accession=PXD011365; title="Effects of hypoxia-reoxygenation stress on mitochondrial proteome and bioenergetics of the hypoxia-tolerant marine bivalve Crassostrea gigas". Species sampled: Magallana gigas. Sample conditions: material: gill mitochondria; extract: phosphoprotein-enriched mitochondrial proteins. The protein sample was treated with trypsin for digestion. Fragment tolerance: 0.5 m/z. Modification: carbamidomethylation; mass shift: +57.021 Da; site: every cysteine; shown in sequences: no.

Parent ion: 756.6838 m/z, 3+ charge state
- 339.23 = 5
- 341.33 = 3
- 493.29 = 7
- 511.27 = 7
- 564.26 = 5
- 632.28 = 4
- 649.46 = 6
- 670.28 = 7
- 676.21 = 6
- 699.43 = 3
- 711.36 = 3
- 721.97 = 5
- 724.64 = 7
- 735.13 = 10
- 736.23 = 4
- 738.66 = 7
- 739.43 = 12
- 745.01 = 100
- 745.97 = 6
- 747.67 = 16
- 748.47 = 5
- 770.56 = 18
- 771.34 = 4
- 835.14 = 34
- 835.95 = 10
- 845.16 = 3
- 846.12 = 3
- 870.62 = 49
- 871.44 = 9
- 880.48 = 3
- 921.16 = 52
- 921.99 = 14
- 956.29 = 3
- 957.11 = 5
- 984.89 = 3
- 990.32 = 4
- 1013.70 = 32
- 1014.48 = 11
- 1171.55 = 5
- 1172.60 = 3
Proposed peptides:
* ELGGATAEAMCEALAFEADRR (confidence 0.90)
Elemental formula: C93H150N28O34S2; Precursor mass error: -0.7 ppm; Intensity explained: 43%; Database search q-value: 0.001; Order taken from the database: E1-L2, G4-A5, M10-R21
Fragment matches: {"921.16": "y16++", "870.62": "y15++", "835.14": "y14++", "1013.70": "y19++", "770.56": "y13++", "735.13": "y12++", "511.27": "b6-H2O+", "339.23": "b4-H2O+", "984.89": "y18++", "711.36": "b8-H2O+"}